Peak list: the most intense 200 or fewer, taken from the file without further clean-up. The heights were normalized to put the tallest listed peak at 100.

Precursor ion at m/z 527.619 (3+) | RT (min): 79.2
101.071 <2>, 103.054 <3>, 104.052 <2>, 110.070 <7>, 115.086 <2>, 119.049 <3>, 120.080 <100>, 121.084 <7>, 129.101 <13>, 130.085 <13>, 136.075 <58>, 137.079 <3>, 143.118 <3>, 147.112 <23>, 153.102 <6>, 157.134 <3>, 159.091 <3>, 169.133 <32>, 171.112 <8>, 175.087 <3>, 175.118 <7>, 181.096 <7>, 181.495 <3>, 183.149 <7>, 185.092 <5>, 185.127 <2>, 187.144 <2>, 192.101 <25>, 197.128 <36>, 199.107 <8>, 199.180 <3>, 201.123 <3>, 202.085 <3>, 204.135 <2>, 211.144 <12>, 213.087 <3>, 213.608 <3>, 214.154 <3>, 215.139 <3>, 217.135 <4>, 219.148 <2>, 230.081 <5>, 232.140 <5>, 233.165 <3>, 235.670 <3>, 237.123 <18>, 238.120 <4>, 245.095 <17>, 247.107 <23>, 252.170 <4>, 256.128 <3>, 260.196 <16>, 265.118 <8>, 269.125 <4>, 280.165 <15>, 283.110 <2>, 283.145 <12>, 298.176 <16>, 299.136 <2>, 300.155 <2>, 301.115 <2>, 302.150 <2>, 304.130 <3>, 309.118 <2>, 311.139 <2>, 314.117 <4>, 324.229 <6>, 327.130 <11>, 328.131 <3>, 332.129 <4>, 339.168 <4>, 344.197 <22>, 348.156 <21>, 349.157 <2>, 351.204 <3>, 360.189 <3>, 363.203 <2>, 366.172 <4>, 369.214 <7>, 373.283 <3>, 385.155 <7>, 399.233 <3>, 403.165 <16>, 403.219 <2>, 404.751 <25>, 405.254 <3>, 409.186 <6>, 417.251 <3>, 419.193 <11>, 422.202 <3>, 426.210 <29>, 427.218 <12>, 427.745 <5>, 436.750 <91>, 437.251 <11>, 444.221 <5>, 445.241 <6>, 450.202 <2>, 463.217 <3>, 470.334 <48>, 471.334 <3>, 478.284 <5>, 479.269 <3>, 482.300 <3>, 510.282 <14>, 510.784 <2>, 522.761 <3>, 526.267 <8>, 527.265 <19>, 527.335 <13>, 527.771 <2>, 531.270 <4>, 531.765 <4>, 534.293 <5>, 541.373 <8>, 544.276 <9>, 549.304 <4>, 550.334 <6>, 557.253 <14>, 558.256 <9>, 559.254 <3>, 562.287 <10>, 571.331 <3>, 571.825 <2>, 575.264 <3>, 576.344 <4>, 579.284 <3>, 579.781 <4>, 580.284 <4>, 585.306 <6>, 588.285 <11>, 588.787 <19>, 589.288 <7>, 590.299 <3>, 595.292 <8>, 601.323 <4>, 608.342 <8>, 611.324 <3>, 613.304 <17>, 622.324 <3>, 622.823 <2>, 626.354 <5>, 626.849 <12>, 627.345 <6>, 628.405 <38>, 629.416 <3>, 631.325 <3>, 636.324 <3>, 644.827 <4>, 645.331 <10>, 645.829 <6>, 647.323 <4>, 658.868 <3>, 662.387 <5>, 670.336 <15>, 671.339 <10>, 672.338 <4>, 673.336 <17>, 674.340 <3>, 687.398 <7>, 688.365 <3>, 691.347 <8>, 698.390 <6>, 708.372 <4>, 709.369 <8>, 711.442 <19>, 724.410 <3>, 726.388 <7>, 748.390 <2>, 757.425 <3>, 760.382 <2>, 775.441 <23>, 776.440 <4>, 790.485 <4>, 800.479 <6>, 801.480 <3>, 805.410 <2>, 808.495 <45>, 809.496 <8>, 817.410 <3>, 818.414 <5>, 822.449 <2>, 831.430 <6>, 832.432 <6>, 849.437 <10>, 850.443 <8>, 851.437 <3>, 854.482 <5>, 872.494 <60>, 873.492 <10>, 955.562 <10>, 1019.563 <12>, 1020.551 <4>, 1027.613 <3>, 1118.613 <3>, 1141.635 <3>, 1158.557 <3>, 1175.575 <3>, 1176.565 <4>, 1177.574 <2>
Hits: {"YTTPVFPM[+15.9949]SAPLIK": 0.99}
Molecular formula: C75H117N15O20S | Theoretical neutral mass: 1579.8320 Da | Source protein: Rhoptry neck protein 2 (RON2, B6KV60) | Residues: 1465-1478 | Protein's organism: Toxoplasma gondii | Precursor neutral mass: 1579.835 Da | Order not shown by the fragments: Y1-T2
Assigned peaks: 104.05 = M immonium, 120.08 = F immonium, 121.08 = F immonium isotope, 129.10 = y1-18, 130.09 = y1-17, 136.08 = Y immonium, 137.08 = Y immonium isotope, 147.11 = y1, 169.13 = internal-PV-28, 171.11 = internal-TP-28, 181.10 = internal-TP-18, 183.15 = internal-PL-28, 187.14 = y3^2, 197.13 = internal-PV, 199.11 = internal-TP, 211.14 = internal-PL, 235.67 = y4^2, 237.12 = a2, 238.12 = internal-SAP-18, 245.10 = internal-PM[+15.9949], 247.11 = b2-18, 256.13 = internal-SAP, 260.20 = y2, 265.12 = b2, 280.17 = internal-TPV-18, 298.18 = internal-TPV, 300.16 = internal-TTP, 314.12 = internal-PM[+15.9949]S-18, 324.23 = internal-PLI, 332.13 = internal-PM[+15.9949]S, 344.20 = internal-PVF, 348.16 = b3-18, 349.16 = b3-18 isotope, 366.17 = b3, 369.21 = internal-SAPL, 373.28 = y3, 403.17 = internal-PM[+15.9949]SA, 404.75 = y8-64^2, 405.25 = y8-64^2 isotope, 427.75 = y8-18^2, 436.75 = y8^2, 437.25 = y8^2 isotope, 463.22 = b4, 470.33 = y4, 471.33 = y4 isotope, 478.28 = y9-64^2, 510.28 = y9^2, 510.78 = y9^2 isotope, 534.29 = a5, 541.37 = y5, 544.28 = b5-18, 562.29 = b5, 576.34 = y11-64^2, 588.29 = internal-PVFPM[+15.9949], 589.29 = internal-PVFPM[+15.9949] isotope, 608.34 = y11^2, 613.30 = internal-PM[+15.9949]SAPL, 628.41 = y6, 658.87 = y12^2, 691.35 = b6-18, 709.37 = b6, 711.44 = y7-64, 757.43 = y7-18, 775.44 = y7, 776.44 = y7 isotope, 808.50 = y8-64, 809.50 = y8-64 isotope, 854.48 = y8-18, 872.49 = y8, 873.49 = y8 isotope, 955.56 = y9-64, 1019.56 = y9, 1118.61 = y10
Probable second peptide in the scan: YFQNGGILHYVLR/3 at m/z 527.28, with 175.12 = y1, 311.14 = b2, 550.33 = y4, 687.40 = y5, 800.48 = y6, 1027.61 = y9

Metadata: The specimen is from Toxoplasma gondii ME49. Sample details: strain: ME49; extract: in-gel tryptic digest. Peptides were produced with trypsin as the protease. The experiment used Orbitrap Eclipse as its mass spectrometer.